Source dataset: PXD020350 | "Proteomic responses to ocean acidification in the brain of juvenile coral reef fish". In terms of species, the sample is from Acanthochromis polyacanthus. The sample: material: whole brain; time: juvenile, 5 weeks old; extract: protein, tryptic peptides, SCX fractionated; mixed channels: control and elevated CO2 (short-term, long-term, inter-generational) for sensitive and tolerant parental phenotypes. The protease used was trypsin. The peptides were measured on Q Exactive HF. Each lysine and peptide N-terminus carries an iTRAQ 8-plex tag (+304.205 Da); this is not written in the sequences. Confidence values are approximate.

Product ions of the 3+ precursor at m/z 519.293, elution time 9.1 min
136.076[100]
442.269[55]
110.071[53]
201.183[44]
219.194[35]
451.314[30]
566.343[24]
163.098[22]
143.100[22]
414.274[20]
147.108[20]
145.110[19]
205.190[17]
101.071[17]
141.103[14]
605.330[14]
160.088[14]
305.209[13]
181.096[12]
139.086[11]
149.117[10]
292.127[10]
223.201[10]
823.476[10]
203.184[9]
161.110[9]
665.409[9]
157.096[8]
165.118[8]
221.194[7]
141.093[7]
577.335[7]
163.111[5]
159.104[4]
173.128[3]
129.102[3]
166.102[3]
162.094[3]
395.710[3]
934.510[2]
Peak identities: {"451.31": "y1", "566.34": "y2", "665.41": "y3", "823.48": "y5", "442.27": "b1", "605.33": "b2", "395.71": "b4^2+", "934.51": "y6-17", "414.27": "a1", "577.34": "a2", "292.13": "internal-YQ", "101.07": "imm. Q", "110.07": "imm. H", "136.08": "imm. Y", "305.21": "cleaved tag"}
Match: HYQGTVDK
Conf.: 0.99
Runners-up: none found
Modified residues: only the fixed ones | Theoretical neutral mass: 1554.8616 Da | Explained intensity: 53% | Cleavages seen: 7 of 7 | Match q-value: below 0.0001 | Measured neutral mass: 1554.857 Da | Residues whose order the peaks leave open: none